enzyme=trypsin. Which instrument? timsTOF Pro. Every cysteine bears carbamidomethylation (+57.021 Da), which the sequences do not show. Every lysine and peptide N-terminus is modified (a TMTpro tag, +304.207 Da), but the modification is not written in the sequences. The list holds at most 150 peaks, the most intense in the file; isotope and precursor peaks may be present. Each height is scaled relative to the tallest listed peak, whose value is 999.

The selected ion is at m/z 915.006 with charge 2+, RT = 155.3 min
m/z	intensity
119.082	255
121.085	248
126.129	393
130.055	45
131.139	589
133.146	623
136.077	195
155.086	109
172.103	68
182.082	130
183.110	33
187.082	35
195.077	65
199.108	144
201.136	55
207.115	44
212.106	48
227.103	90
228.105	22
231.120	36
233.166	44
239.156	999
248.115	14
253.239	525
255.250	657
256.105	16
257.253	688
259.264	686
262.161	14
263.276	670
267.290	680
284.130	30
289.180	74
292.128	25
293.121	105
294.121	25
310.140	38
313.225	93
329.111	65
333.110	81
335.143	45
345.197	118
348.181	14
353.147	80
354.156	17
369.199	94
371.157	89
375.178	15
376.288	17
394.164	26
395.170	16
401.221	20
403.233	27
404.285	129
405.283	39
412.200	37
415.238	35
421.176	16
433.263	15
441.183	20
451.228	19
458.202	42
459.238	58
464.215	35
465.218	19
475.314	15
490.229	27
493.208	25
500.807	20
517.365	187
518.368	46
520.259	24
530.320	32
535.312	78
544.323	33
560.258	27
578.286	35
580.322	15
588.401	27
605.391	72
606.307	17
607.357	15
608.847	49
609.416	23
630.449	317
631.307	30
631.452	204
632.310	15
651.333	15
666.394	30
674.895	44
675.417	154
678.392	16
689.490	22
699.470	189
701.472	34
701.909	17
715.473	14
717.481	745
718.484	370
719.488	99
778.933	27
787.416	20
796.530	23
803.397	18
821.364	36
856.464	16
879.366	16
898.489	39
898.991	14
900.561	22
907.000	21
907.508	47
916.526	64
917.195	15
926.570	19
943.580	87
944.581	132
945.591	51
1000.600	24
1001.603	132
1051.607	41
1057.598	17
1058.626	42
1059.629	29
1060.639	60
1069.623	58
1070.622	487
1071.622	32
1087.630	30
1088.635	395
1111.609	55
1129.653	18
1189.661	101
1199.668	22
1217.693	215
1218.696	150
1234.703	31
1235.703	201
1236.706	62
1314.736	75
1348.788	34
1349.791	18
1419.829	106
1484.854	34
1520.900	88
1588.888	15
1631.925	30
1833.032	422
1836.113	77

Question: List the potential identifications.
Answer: VILSPEGSFIATQY
Assignment confidence: 99%

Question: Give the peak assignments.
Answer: 717.481 b4+; 133.146 tag reporter; 131.139 tag reporter; 126.129 tag reporter; 718.484 b4+ iso1; 630.449 b3+; 631.452 b3+ iso1; 136.077 Y immonium; 699.470 b4-H2O+; 517.365 b2+; 182.082 y1+; 404.285 b1+; 719.488 b4+ iso2; 943.580 b6+; 1069.623 b8-H2O+; 518.368 b2+ iso1; 310.140 y2+; 578.286 y5-NH3+; 464.215 y4-H2O+; 1234.703 b9+; 1087.630 b8+; 394.164 y3-NH3+; 292.128 y2-H2O+; 1000.600 b7+; 796.530 b5-H2O+; 689.490 a4+; 465.218 y4-H2O+ iso1; 376.288 a1+

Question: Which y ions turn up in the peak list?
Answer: y1 and y2.